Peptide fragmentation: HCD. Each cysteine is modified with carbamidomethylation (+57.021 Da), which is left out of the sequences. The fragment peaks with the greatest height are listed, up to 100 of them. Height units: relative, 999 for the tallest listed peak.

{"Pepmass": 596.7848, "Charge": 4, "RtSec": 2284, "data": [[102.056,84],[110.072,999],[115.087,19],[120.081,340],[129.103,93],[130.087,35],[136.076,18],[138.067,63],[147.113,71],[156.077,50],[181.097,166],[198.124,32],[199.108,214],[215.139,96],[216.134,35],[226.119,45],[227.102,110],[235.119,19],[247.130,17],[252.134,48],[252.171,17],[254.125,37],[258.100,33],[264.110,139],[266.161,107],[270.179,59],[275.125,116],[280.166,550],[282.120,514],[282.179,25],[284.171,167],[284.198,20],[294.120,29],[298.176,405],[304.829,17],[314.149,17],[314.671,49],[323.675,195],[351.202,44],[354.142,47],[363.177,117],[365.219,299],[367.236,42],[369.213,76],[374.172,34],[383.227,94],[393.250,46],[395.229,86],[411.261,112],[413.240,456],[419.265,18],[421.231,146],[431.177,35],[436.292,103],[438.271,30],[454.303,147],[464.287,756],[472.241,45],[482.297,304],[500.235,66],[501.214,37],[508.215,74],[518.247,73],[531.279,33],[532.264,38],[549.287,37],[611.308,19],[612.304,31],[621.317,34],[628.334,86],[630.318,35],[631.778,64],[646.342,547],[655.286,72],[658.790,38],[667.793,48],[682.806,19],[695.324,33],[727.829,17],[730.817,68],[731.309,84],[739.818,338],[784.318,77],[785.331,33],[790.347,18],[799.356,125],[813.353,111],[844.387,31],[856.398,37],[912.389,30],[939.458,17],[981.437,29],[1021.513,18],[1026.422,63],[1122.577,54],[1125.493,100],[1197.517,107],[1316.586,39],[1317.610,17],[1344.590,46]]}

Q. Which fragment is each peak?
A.
H immonium	110.072
y5	646.342
b3	282.120
F immonium	120.081
b14++	739.818
internal PE-CO	199.108
y5++	323.675
y2	284.171
y3	421.231
b3-H2O	264.110
internal PQH	363.177
internal HH	275.125
b15++	813.353
internal PE	227.102
y2-H2O	266.161
b11	1125.493
y1-H2O	129.103
b14-NH3++	731.309
E immonium	102.056
b7	784.318
b5	508.215
b6	655.286
y1	147.113
b14-H2O++	730.817
internal PQHH	500.235
b12++	631.778
b10	1026.422
y9	1122.577
internal HTD	354.142
internal PQ	226.119
y4-NH3	532.264
y4	549.287
a3	254.125
y1-NH3	130.087
y10++	630.318
y10-H2O++	621.317
internal PEF	374.172
y4-H2O	531.279
internal PQ-CO	198.124
b9	912.389
internal HP	235.119
y8	1021.513
internal HH-CO	247.130

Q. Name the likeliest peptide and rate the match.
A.
- SGHPEFEAGNVHTDFIPQHHK: 0.99

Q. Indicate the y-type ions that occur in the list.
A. y1, y2, y3, y4, y5, y8, y9 and y10.

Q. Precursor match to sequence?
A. Taking 596.7846 as the calculated m/z, the error equals +0.3 ppm.

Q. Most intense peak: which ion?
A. The signal at m/z 110.072 is annotated H immonium: the immonium ion of histidine.

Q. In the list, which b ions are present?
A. b3, b5, b6, b7, b9, b10, b11, b12, b14 and b15.